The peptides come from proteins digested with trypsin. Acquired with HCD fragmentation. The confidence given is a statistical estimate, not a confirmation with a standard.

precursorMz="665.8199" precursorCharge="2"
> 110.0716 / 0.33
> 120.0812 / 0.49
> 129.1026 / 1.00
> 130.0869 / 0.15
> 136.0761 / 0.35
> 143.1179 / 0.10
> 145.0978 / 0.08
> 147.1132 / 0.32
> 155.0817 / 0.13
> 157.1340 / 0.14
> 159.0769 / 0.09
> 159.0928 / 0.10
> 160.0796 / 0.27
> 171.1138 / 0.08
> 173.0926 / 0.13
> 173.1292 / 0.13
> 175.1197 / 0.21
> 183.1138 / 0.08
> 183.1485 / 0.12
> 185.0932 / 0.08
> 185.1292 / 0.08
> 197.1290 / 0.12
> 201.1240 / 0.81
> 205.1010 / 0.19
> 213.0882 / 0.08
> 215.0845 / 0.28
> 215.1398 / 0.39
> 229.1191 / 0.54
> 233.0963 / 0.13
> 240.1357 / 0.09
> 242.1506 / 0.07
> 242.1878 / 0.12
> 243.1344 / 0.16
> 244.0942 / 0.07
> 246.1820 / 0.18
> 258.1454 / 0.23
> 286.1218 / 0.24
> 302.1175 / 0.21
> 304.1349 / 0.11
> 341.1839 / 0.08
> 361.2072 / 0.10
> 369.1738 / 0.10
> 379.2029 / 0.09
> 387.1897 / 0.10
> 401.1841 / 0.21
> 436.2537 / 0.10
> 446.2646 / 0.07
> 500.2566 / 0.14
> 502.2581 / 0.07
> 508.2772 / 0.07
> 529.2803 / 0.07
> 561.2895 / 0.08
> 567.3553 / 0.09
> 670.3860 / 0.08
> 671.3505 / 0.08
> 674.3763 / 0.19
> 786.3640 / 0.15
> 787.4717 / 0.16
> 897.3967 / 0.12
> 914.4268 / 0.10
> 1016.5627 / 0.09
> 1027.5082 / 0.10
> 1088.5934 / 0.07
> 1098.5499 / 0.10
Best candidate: MTALQDYFDVK (near certain)
Mods: none | Calculated monoisotopic mass: 1329.6275 Da | Precursor error: -1.7 ppm | Share of listed intensity explained: 38% | Neutral mass: 1329.625 Da | Residues whose order the peaks leave open: M1-T2, D6-Y7
Assignments:
y1 +K: 147.1132
y2 +V: 246.1820
y3 +D: 361.2072
y4 +F: 508.2772
y6 +DY: 786.3640
y7 +Q: 914.4268
y8 +L: 1027.5082
y9 +A: 1098.5499
b2 +MT: 233.0963
b3 +A: 304.1349
y1-H2O: 129.1026
y1-NH3: 130.0869
y7-NH3: 897.3967
b2-H2O: 215.0845
b3-H2O: 286.1218
a2: 205.1010
Imm-F: 120.0812
Imm-Y: 136.0761
Probable second peptide in the scan: ELATQILDEAVK [z=2] - b2 243.1344, y4 446.2646, y5 561.2895, y6 674.3763, y9 1016.5627